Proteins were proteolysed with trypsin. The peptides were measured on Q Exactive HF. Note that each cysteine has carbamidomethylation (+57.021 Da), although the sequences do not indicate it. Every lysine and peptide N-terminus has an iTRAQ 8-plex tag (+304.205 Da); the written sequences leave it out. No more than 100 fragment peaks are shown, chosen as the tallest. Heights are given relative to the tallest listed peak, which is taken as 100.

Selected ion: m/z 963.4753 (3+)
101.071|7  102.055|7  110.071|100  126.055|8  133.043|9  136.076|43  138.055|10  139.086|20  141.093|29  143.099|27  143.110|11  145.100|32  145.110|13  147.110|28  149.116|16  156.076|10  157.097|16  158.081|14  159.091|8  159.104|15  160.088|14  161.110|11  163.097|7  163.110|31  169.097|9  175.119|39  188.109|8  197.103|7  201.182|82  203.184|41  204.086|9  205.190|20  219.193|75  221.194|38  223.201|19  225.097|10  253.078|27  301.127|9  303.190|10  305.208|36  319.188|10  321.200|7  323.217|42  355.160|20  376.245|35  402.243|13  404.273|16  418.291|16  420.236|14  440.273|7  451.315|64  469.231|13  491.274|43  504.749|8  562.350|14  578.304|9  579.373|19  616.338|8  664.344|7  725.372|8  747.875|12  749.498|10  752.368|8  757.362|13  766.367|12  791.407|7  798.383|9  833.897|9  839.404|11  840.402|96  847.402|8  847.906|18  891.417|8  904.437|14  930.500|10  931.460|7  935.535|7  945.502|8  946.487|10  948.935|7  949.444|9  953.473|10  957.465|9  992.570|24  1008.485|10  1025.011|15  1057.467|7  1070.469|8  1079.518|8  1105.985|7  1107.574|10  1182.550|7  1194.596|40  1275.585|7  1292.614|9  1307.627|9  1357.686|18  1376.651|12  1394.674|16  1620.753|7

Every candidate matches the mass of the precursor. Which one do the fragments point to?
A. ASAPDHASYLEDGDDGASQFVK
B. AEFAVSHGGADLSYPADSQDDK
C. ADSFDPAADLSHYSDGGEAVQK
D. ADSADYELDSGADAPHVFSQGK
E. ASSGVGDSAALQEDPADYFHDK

The answer is C, ADSFDPAADLSHYSDGGEAVQK. In terms of matched b and y ions, the counts are 3 for A, 2 for B, 24 for C, 4 for D and 3 for E.

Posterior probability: 0.99
Peak annotations: H immonium = 110.071 | b(5) = 840.402 | y(1) = 451.315 | b(2) = 491.274 | Y immonium = 136.076 | b(1) = 376.245 | y(7) = 992.570 | int DPAA = 355.160 | y(2) = 579.373 | y(10) = 1357.686 | b(13)++ = 847.906 | b(11) = 1394.674 | y(17)++ = 1025.011 | y(2)-NH3 = 562.350 | b(12)-H2O++ = 757.362 | b(12)++ = 766.367 | y(11)++ = 747.875 | b(11)-H2O = 1376.651 | y(13)-NH3++ = 839.404 | b(7) = 1008.485 | y(8) = 1107.574 | b(15)++ isotope = 949.444 | b(10) = 1307.627 | precursor-H2O+++ = 957.465 | b(3) = 578.304 | b(18)++ = 1070.469 | b(4) = 725.372 | b(8) = 1079.518 | b(14)++ = 891.417 | b(15)++ = 948.935 | y(12)++ = 791.407 | E immonium = 102.055 | y(6) = 935.535 | Q immonium = 101.071 | b(19)++ = 1105.985